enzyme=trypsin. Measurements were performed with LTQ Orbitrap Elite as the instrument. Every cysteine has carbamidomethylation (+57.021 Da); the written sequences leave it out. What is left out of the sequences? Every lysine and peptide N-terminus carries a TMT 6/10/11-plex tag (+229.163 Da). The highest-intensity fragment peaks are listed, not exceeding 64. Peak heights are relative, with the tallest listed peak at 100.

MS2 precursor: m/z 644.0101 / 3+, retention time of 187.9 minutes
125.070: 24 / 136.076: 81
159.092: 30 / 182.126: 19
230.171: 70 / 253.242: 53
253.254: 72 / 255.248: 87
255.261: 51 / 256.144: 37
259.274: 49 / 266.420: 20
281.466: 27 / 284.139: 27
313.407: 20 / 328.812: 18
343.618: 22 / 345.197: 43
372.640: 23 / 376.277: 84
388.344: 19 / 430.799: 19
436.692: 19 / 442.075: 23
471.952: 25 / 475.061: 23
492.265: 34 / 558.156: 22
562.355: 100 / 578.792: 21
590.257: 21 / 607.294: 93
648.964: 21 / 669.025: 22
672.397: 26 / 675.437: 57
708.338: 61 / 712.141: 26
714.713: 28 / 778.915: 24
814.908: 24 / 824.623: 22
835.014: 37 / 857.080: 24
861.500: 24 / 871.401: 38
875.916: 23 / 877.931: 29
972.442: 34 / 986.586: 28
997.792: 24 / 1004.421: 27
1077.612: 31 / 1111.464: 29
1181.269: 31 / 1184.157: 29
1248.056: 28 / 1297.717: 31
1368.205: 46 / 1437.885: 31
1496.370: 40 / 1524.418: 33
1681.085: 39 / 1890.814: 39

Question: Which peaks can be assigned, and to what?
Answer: y1 +K (376.277), y2 +W (562.355), y3 +L (675.437), b1 +N(+0.98) (345.197), b2 +F (492.265), b3 +D (607.294), b4 +T (708.338), b5 +Y (871.401), b6 +T (972.442), immonium Y (136.076), immonium W (159.092), cleaved tag (230.171)

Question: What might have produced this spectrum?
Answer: N(+0.98)FDTYTPWLWK [secure, 99%]

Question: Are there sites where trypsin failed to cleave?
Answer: No site was missed.

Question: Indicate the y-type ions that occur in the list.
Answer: y1, y2 and y3.